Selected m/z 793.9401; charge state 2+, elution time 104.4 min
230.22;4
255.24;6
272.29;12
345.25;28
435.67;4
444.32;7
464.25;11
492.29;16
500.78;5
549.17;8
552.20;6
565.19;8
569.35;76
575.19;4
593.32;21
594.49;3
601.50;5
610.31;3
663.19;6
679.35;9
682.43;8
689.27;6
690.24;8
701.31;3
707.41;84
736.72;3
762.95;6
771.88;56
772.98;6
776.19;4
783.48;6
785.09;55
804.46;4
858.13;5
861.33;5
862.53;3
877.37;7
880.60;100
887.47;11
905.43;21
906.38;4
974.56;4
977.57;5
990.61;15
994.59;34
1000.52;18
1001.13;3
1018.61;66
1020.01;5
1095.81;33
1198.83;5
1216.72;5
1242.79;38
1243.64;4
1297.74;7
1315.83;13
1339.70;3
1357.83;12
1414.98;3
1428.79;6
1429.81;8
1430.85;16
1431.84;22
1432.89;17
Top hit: (+229.16)-DFTNPTLPTVPR [99%]
Modified residues: a TMT 6/10/11-plex tag on the N-terminus | Formula: C69[13C]4H116N17[15N]O21 | Mass error: -0.7 ppm | Protein match: Polypyrimidine tract-binding protein 3 (PAPYR_3350, A0ABQ8USK8) | Residues: 212-223 | Precursor neutral mass: 1585.866 Da
Peak labels:
255.24,y2-NH3
272.29,y2
345.25,b1
464.25,a2
492.29,b2
569.35,y5
593.32,b3
594.49,b3 13C
679.35,a4
682.43,y6
689.27,b4-H2O
690.24,b4-NH3
707.41,b4
783.48,y7
785.09,precursor-H2O++
804.46,b5
880.60,y8
887.47,b6-H2O
905.43,b6
906.38,b6 13C
977.57,y9-NH3
990.61,a7
994.59,y9
1000.52,b7-H2O
1018.61,b7
1095.81,y10
1216.72,b9
1242.79,y11
1243.64,y11 13C
1297.74,b10-H2O
1315.83,b10

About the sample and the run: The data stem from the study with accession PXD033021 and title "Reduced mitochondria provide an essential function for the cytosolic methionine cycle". Species of origin: Paratrimastix pyriformis. The sample: material: cells; tmt channels: differential centrifugation subcellular fractions (LOPIT). The enzyme used for digestion was trypsin. Fragmentation: CID; instrument: Orbitrap Fusion. MS2 resolution: low (0.5 m/z tolerance).